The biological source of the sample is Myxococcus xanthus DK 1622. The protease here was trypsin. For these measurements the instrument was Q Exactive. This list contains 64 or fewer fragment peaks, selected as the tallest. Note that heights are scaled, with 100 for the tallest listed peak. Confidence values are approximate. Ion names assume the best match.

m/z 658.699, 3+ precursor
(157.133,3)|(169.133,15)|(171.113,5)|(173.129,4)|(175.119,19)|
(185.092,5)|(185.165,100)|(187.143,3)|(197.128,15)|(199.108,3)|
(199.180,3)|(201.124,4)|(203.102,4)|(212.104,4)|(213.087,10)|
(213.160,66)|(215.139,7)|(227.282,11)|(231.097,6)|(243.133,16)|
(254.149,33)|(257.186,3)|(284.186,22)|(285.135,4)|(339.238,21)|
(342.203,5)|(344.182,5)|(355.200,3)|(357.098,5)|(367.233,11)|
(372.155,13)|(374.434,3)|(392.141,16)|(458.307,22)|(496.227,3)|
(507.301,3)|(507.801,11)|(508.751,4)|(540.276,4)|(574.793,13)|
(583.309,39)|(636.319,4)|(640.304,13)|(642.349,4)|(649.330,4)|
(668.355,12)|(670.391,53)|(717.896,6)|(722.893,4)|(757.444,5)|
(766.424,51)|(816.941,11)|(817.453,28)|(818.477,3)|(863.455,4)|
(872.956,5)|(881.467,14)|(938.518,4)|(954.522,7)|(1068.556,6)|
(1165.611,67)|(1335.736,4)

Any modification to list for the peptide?
No, there is none to report.

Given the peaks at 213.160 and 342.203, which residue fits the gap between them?
For a gap of 129.043, the match is glutamate (E), with residue mass 129.043.

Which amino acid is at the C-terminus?
That is arginine (R).

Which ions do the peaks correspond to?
[(185.165, "a2"), (1165.611, "y10"), (213.160, "b2"), (670.391, "y6"), (766.424, "y14^2"), (583.309, "y10^2"), (254.149, "PVG internal"), (817.453, "y7"), (458.307, "y4"), (175.119, "y1"), (243.133, "LE internal"), (197.128, "PV internal"), (169.133, "PV-CO internal"), (881.467, "y16^2"), (574.793, "y10-NH3^2"), (668.355, "y12^2"), (816.941, "y15^2"), (367.233, "PVGL internal"), (213.087, "PD internal"), (954.522, "y8"), (215.139, "LE-CO internal"), (231.097, "ET internal"), (1068.556, "y9"), (717.896, "y13^2"), (344.182, "LET internal"), (872.956, "y16-NH3^2"), (342.203, "b3"), (185.092, "PD-CO internal"), (171.113, "GL internal"), (212.104, "PN internal"), (203.102, "ET-CO internal"), (285.135, "HF internal"), (355.200, "TPVG internal"), (496.227, "PNHF internal"), (199.108, "TP internal")]

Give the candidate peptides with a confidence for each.
#1 VLETPVGLPNHFPDVIAR - near certain

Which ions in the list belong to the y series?
y1, y4, y6, y7, y8, y9, y10, y12, y13, y14, y15 and y16.